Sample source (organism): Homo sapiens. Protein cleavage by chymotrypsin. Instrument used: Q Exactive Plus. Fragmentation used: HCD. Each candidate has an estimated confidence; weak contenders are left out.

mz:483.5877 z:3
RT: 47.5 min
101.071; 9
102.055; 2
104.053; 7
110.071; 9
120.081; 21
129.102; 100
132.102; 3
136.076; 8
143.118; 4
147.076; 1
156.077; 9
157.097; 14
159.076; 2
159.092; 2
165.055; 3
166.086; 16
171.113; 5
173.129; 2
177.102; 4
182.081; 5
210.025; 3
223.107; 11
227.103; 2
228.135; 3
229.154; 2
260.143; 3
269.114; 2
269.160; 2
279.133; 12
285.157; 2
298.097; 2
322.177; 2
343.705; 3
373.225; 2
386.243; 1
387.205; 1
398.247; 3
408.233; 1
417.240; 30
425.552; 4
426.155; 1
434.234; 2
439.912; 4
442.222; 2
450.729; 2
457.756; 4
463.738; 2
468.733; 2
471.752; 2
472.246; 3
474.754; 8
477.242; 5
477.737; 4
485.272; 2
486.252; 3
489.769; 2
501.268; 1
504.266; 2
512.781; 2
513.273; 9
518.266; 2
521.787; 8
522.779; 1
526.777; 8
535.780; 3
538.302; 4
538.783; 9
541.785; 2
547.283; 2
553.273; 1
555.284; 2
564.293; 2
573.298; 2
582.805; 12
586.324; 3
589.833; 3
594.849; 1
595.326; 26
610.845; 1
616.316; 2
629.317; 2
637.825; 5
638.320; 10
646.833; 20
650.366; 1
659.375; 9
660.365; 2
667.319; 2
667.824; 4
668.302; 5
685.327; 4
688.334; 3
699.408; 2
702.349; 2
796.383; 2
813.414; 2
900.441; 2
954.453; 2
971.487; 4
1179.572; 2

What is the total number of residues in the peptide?
Number of residues: 14.

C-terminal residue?
F = phenylalanine.

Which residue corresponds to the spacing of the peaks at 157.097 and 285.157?
For a gap of 128.060, the match is glutamine (Q), with residue mass 128.059.

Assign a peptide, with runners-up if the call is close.
GVQADRVDKSAVGF
Certainty: high
Competing matches: none close

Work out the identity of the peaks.
ion	m/z
Q immonium	101.071
F immonium	120.081
a2	129.102
b2	157.097
y1	166.086
y2	223.107
int. AVG	228.135
b3	285.157
y3	322.177
y9^2	489.769
y10^2	547.283
b11-H2O^2	555.284
b11^2	564.293
y11^2	582.805
y12-H2O^2	637.825
y12-NH3^2	638.320
y12^2	646.833

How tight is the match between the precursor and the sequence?
A theoretical m/z of 483.5879 puts the error at -0.5 ppm.

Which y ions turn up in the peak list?
y1, y2, y3, y9, y10, y11 and y12.